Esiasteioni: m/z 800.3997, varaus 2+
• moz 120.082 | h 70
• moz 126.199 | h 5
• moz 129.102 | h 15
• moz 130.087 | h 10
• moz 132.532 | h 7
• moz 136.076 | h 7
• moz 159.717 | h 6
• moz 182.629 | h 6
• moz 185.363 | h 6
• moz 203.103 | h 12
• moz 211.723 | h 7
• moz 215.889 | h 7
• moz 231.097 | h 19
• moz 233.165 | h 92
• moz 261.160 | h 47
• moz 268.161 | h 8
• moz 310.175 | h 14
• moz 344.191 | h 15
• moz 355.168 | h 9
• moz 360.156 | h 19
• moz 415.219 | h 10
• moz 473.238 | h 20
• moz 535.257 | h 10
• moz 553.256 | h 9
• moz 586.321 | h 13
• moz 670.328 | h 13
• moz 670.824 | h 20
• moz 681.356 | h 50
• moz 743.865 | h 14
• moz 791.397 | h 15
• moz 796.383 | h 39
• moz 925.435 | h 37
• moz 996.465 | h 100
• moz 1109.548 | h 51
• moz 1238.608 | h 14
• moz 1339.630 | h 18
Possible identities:
- LFTELAEDKENYK, near certain
Formula: C72H110N16O25; Monoisotopic mass: 1598.7828 Da; Mass error: +1.3 ppm; Protein's organism: Homo sapiens; Observed mass: 1598.785 Da; Order not shown by the fragments: E10-N11, Y12-K13
Ion assignments:
* 120.082 = F immonium
* 129.102 = y(1)-18
* 130.087 = y(1)-17
* 136.076 = Y immonium
* 203.103 = internal TE-28
* 231.097 = internal TE
* 233.165 = a(2)
* 261.160 = b(2)
* 310.175 = y(2)
* 344.191 = b(3)-18
* 415.219 = internal TELA
* 473.238 = b(4)-18
* 535.257 = y(4)-18
* 553.256 = y(4)
* 586.321 = b(5)-18
* 670.328 = y(11)^2+
* 670.824 = y(11)^2+ 13C
* 681.356 = y(5)
* 743.865 = y(12)^2+
* 791.397 = precursor-18^2+
* 796.383 = y(6)
* 925.435 = y(7)
* 996.465 = y(8)
* 1109.548 = y(9)
* 1238.608 = y(10)
* 1339.630 = y(11)

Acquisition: Organism of origin: Homo sapiens. MS/MS fragmentation: HCD.